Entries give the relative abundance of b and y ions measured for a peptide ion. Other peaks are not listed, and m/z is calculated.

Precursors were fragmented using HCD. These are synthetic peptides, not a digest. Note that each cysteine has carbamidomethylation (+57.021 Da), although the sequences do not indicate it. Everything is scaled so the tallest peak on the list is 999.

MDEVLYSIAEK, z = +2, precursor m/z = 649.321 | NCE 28
1166.594 (281) [y(10)];
1051.567 (304) [y(9)];
1022.486 (7) [b(9)];
922.524 (342) [y(8)];
823.456 (999) [y(7)];
751.333 (11) [b(6)];
710.372 (762) [y(6)];
588.270 (55) [b(5)];
547.309 (331) [y(5)];
475.186 (262) [b(4)];
460.277 (81) [y(4)];
412.232 (9) [y(7) 2+];
376.117 (753) [b(3)];
347.193 (147) [y(3)];
276.155 (56) [y(2)];
247.075 (539) [b(2)];
147.113 (114) [y(1)]

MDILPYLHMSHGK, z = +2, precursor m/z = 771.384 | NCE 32
1410.720 (13) [y(12)];
1338.633 (4) [b(11)];
1295.693 (18) [y(11)];
1201.574 (6) [b(10)];
1182.609 (91) [y(10)];
1114.542 (7) [b(9)];
1069.525 (999) [y(9)];
983.502 (11) [b(8)];
972.472 (79) [y(8)];
846.443 (6) [b(7)];
809.409 (112) [y(7)];
733.359 (9) [b(6)];
705.864 (9) [y(12) 2+];
696.325 (184) [y(6)];
648.350 (13) [y(11) 2+];
591.808 (97) [y(10) 2+];
570.296 (8) [b(5)];
559.266 (105) [y(5)];
535.266 (391) [y(9) 2+];
486.740 (32) [y(8) 2+];
473.243 (35) [b(4)];
428.225 (94) [y(4)];
405.208 (11) [y(7) 2+];
360.159 (683) [b(3)];
348.666 (11) [y(6) 2+];
341.193 (48) [y(3)];
247.075 (549) [b(2)];
204.134 (50) [y(2)];
147.113 (10) [y(1)]

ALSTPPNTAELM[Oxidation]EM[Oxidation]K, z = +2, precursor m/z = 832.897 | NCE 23
1480.666 (10) [y(13)];
1393.634 (3) [y(12)];
1371.646 (2) [b(13)];
1292.586 (244) [y(11)];
1242.604 (3) [b(12)];
1195.533 (55) [y(10)];
1098.481 (3) [y(9)];
1095.568 (3) [b(11)];
984.438 (11) [y(8)];
982.484 (6) [b(10)];
883.390 (20) [y(7)];
853.441 (10) [b(9)];
812.353 (17) [y(6)];
797.379 (7) [y(14) 2+];
782.404 (12) [b(8)];
740.837 (93) [y(13) 2+];
697.321 (124) [y(12) 2+];
683.310 (19) [y(5)];
681.357 (6) [b(7)];
646.797 (999) [y(11) 2+];
598.270 (6) [y(10) 2+];
570.226 (16) [y(4)];
470.261 (13) [b(5)];
423.191 (10) [y(3)];
373.208 (48) [b(4)];
294.148 (10) [y(2)];
272.160 (16) [b(3)];
185.128 (48) [b(2)];
147.113 (3) [y(1)]

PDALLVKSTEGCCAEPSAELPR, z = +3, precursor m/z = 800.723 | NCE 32
1663.705 (16) [y(15)];
1631.740 (14) [b(15)];
1475.625 (11) [y(13)];
1346.583 (25) [y(12)];
1271.630 (22) [b(12)];
1129.531 (62) [y(10)];
1094.541 (18) [y(20) 2+];
1054.578 (16) [b(10)];
1002.480 (26) [y(18) 2+];
969.500 (111) [y(9)];
945.938 (31) [y(17) 2+];
898.463 (153) [y(8)];
896.404 (49) [y(16) 2+];
824.488 (19) [b(8)];
769.420 (999) [y(7)];
751.853 (10) [b(14) 2+];
672.367 (129) [y(6)];
636.319 (13) [b(12) 2+];
609.361 (131) [b(6)];
585.336 (67) [y(5)];
514.298 (50) [y(4)];
510.292 (197) [b(5)];
397.208 (215) [b(4)];
385.256 (86) [y(3)];
385.214 (159) [y(7) 2+];
284.124 (343) [b(3)];
272.172 (134) [y(2)];
213.087 (193) [b(2)];
175.119 (59) [y(1)]

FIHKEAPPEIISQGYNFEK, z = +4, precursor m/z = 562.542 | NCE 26
1162.625 (25) [b(10)];
1050.542 (33) [y(18) 2+];
1049.542 (48) [b(9)];
972.442 (130) [y(8)];
885.410 (69) [y(7)];
774.414 (82) [b(14) 2+];
757.352 (493) [y(6)];
745.904 (28) [b(13) 2+];
726.393 (72) [b(6)];
712.856 (28) [y(12) 2+];
700.330 (113) [y(5)];
681.874 (115) [b(12) 2+];
655.356 (21) [b(5)];
638.358 (247) [b(11) 2+];
581.816 (999) [b(10) 2+];
537.267 (202) [y(4)];
525.274 (439) [b(9) 2+];
486.725 (52) [y(8) 2+];
460.753 (20) [b(8) 2+];
454.919 (45) [b(12) 3+];
443.209 (26) [y(7) 2+];
423.224 (56) [y(3)];
412.227 (58) [b(7) 2+];
398.219 (33) [b(3)];
379.179 (23) [y(6) 2+];
363.700 (14) [b(6) 2+];
350.669 (26) [y(5) 2+];
276.155 (28) [y(2)];
261.160 (29) [b(2)];
147.113 (59) [y(1)]

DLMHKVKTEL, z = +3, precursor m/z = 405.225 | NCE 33
953.524 (12) [b(8)];
854.509 (103) [y(7)];
852.476 (10) [b(7)];
717.451 (447) [y(6)];
625.313 (44) [b(5)];
589.356 (236) [y(5)];
549.821 (113) [y(9) 2+];
541.787 (88) [b(9) 2+];
497.218 (21) [b(4)];
493.279 (999) [y(8) 2+];
490.287 (284) [y(4)];
477.265 (52) [b(8) 2+];
427.758 (964) [y(7) 2+];
426.742 (49) [b(7) 2+];
313.160 (13) [b(5) 2+];
261.145 (41) [y(2)];
249.112 (31) [b(4) 2+];
229.118 (343) [b(2)];
132.102 (719) [y(1)]

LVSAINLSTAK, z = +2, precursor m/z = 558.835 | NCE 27
1003.578 (41) [y(10)];
904.510 (999) [y(9)];
817.478 (93) [y(8)];
746.441 (125) [y(7)];
633.357 (141) [y(6)];
519.314 (26) [y(5)];
502.293 (19) [y(10) 2+];
484.313 (9) [b(5)];
452.759 (35) [y(9) 2+];
406.230 (51) [y(4)];
373.724 (17) [y(7) 2+];
371.229 (34) [b(4)];
319.198 (20) [y(3)];
300.192 (46) [b(3)];
218.150 (8) [y(2)];
213.160 (395) [b(2)];
147.113 (26) [y(1)]

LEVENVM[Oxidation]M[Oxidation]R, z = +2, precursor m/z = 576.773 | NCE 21
1039.455 (36) [y(8)];
978.427 (13) [b(8)];
910.412 (606) [y(7)];
831.392 (17) [b(7)];
811.344 (447) [y(6)];
684.356 (78) [b(6)];
682.301 (383) [y(5)];
585.288 (61) [b(5)];
568.258 (406) [y(4)];
520.231 (100) [y(8) 2+];
471.245 (166) [b(4)];
469.190 (377) [y(3)];
455.710 (872) [y(7) 2+];
406.175 (27) [y(6) 2+];
342.202 (254) [b(3)];
341.654 (10) [y(5) 2+];
322.154 (58) [y(2)];
243.134 (999) [b(2)];
175.119 (33) [y(1)]

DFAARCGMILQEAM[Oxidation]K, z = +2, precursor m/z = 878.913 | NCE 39
1392.640 (156) [b(12)];
1263.597 (132) [b(11)];
1135.539 (375) [b(10)];
1022.455 (999) [b(9)];
909.371 (654) [b(8)];
561.278 (121) [b(5)];
334.140 (190) [b(3)];
294.148 (358) [y(2)];
263.103 (345) [b(2)];
147.113 (622) [y(1)]

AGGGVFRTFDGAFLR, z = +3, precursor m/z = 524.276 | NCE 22
825.425 (22) [y(7)];
750.391 (688) [y(14) 2+];
746.394 (38) [b(8)];
721.881 (852) [y(13) 2+];
693.370 (374) [y(12) 2+];
678.357 (196) [y(6)];
664.859 (242) [y(11) 2+];
645.347 (19) [b(7)];
615.325 (999) [y(10) 2+];
568.778 (19) [b(12) 2+];
563.330 (144) [y(5)];
541.791 (115) [y(9) 2+];
506.309 (24) [y(4)];
504.749 (123) [b(10) 2+];
447.235 (55) [b(9) 2+];
435.271 (88) [y(3)];
342.177 (183) [b(5)];
339.682 (17) [y(6) 2+];
288.203 (19) [y(2)];
243.109 (85) [b(4)];
218.139 (19) [y(3) 2+];
186.087 (64) [b(3)];
175.119 (17) [y(1)];
129.066 (245) [b(2)]

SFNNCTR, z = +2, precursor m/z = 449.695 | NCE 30
664.283 (999) [y(5)];
550.240 (260) [y(4)];
235.108 (126) [b(2)];
175.119 (628) [y(1)]